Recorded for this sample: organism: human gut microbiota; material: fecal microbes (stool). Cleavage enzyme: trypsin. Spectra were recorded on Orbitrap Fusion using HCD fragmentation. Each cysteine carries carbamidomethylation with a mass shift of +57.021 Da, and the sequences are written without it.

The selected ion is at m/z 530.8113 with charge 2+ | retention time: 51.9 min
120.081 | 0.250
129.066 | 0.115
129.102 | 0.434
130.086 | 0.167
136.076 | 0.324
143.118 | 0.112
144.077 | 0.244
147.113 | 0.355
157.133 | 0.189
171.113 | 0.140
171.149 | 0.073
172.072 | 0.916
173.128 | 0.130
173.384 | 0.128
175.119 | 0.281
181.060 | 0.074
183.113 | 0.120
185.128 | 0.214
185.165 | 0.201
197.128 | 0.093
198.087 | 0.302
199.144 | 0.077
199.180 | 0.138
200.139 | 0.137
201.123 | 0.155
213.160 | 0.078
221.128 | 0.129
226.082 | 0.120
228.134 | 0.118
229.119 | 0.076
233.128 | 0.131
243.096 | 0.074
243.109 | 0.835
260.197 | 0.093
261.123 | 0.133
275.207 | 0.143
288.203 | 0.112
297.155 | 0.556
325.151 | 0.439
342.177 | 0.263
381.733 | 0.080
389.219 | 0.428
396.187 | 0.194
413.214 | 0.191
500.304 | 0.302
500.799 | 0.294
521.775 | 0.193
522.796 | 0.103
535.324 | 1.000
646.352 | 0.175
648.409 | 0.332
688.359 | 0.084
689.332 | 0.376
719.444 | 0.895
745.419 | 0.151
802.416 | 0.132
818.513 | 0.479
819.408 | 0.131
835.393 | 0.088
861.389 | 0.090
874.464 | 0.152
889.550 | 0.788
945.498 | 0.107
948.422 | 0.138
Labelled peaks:
147.11 y1 +K
275.21 y2 +K
535.32 y4 +PY
648.41 y5 +L
719.44 y6 +A
818.51 y7 +V
889.55 y8 +A
172.07 b1 +(+43.01)-Q
243.11 b2 +A
342.18 b3 +V
413.21 b4 +A
129.10 y1-18
130.09 y1-17
226.08 b2-17
325.15 b3-17
396.19 b4-17
144.08 a1
143.12 int. AV-28
157.13 int. AL-28
171.11 int. AV
185.13 int. AL
233.13 int. PY-28
261.12 int. PY
389.22 int. PYK
136.08 imm(Y)
Sequence: (+43.01)-QAVALPYKK
Estimated confidence: high, 85%
Modified residues: carbamylation on the N-terminus
Calculated mass: 1059.6077 Da
Error: +0.3 ppm
Backbone bonds with an ion: 7 of 8
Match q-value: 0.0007
Order not fixed by the main ion series: P6-Y7